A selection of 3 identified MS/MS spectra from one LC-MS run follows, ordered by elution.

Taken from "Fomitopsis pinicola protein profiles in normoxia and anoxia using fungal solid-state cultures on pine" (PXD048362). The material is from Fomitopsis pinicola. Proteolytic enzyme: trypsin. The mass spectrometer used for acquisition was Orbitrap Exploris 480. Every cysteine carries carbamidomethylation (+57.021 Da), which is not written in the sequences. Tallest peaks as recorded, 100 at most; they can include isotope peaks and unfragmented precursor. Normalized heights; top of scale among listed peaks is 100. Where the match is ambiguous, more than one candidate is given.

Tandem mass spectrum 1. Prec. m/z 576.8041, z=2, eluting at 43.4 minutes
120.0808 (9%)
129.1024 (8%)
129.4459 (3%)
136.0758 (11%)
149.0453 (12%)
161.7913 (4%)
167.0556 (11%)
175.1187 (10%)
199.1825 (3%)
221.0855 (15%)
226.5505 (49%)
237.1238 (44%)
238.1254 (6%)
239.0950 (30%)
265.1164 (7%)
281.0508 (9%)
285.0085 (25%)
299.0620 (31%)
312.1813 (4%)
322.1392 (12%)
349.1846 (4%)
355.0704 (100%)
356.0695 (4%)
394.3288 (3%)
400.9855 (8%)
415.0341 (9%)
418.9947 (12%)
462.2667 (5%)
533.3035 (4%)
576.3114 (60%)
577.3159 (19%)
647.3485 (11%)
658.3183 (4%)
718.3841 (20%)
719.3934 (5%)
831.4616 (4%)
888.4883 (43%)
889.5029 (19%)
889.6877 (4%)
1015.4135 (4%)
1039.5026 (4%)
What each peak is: 175.1187 y1, 349.1846 y3, 462.2667 y4, 533.3035 y5, 647.3485 y6, 718.3841 y7, 831.4616 y8, 888.4883 y9, 265.1164 b2, 322.1392 b3, 237.1238 a2, 136.0758 immonium Y, 238.1254 a2+i, 719.3934 y7+i
Proposed peptide: TYGLANAISSR
ID confidence: 99%
Error: +0.1 ppm
Matched intensity: 29%
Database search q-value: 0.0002

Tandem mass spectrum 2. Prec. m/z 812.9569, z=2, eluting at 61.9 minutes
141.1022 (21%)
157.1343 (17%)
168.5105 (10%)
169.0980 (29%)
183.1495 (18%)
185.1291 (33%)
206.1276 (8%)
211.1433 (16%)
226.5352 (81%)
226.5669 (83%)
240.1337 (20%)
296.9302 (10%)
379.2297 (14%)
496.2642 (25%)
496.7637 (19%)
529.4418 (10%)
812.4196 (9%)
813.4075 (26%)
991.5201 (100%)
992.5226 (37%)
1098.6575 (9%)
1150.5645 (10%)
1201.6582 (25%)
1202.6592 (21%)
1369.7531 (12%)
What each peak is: 991.5201 y10, 496.2642 y10^2, 1201.6582 y12, 1369.7531 y14, 185.1291 b2, 157.1343 a2, 240.1337 APA internal, 496.7637 y10^2+i, 992.5226 y10+i, 1202.6592 y12+i
Proposed peptide: ALAPAPLPGTTFAAQAK
ID confidence: 90%
Error: +0.5 ppm
Matched intensity: 47%
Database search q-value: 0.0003

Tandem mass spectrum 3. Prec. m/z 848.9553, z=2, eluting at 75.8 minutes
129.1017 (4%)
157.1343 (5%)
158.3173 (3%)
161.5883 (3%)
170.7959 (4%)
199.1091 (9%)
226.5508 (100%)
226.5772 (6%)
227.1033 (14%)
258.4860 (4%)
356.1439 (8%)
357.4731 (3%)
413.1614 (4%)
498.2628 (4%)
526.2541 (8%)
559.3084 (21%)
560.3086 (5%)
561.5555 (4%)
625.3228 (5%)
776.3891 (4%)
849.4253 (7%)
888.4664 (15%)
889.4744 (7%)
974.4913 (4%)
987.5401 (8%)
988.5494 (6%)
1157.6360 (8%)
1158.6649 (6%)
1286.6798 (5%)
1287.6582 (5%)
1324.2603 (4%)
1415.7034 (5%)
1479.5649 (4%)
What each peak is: 559.3084 y5, 888.4664 y8, 987.5401 y9, 1157.6360 y11, 1286.6798 y12, 129.1017 y1-H2O, 157.1343 a2, 356.1439 PEE internal, 560.3086 y5+i, 889.4744 y8+i, 988.5494 y9+i
Proposed peptide: ALPEEGLVLTDPDSLK
ID confidence: 90%
Error: +1.7 ppm
Matched intensity: 30%
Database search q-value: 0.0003